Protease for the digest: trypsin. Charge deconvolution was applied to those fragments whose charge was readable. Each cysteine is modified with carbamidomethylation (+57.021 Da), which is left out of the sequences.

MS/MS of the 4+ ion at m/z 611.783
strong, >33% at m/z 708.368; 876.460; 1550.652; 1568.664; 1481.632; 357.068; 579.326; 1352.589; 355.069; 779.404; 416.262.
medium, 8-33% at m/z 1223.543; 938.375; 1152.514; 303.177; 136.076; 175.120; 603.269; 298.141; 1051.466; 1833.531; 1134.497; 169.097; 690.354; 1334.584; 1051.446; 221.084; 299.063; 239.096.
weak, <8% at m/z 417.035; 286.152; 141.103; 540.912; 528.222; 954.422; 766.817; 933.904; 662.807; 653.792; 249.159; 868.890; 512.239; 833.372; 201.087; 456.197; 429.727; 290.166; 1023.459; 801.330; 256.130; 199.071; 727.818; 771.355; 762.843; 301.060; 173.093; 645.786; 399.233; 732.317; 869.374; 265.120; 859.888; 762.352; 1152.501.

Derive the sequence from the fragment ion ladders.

The 4+ precursor at m/z 611.783 corresponds to a neutral mass of 2443.103 Da.

y ladder, starting at 19.018 for water plus a proton, read from the C-terminus:
y1 175.120: +156.102 = R
y2 303.177: +128.057 = Q
y3 416.262: +113.085 = L/I
y4 579.326: +163.064 = Y
y5 708.368: +129.042 = E
y6 779.404: +71.036 = A
y7 876.460: +97.056 = P
Difference between MH+ and the last y ion: 1567.65 = a gap that this step does not resolve

b series, N-terminal residue first, counted from a proton (1.007):
b? 528.222: +527.215 = a gap that this step does not resolve
b? 938.375: +410.153 = a gap that this step does not resolve
b? 1051.466: +113.091 = L/I
b? 1152.501: +101.035 = T
b? 1223.543: +71.042 = A
b? 1352.589: +129.046 = E
b? 1481.632: +129.043 = E
b? 1568.664: +87.032 = S

What the steps support is [527.215 Da][410.153 Da]LTAEESPAEYLQR; they leave the rest open. L is written for L/I.

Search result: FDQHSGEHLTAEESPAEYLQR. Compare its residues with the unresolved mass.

The gap of 527.215 is FDQH, calculated 527.213.
The gap of 410.153 is SGEH, calculated 410.155.
Its calculated mass is 2443.104 Da, and the precursor gives 2443.103.

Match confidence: confident
Identified fragments: 175.120 [y1+]; 303.177 [y2+]; 416.262 [y3+]; 579.326 [y4+]; 290.166 [y4++]; 708.368 [y5+]; 779.404 [y6+]; 876.460 [y7+]; 528.222 [b4+]; 938.375 [b8+]; 1051.466 [b9+]; 1152.501 [b10+]; 1223.543 [b11+]; 1352.589 [b12+]; 1481.632 [b13+]; 1568.664 [b14+]; 833.372 [b15++]; 868.890 [b16++]; 286.152 [y2-NH3+]; 399.233 [y3-NH3+]; 690.354 [y5-H2O+]; 429.727 [y7-H2O++]; 1134.497 [b10-H2O+]; 603.269 [b11-H2O++]; 1334.584 [b12-H2O+]; 732.317 [b13-H2O++]; 1550.652 [b14-H2O+]; 141.103 [PA-CO internal]; 169.097 [PA internal]; 173.093 [TA internal]; 201.087 [AE internal]; 256.130 [SPA internal]; 298.141 [PAE internal]; 136.076 [Y immonium]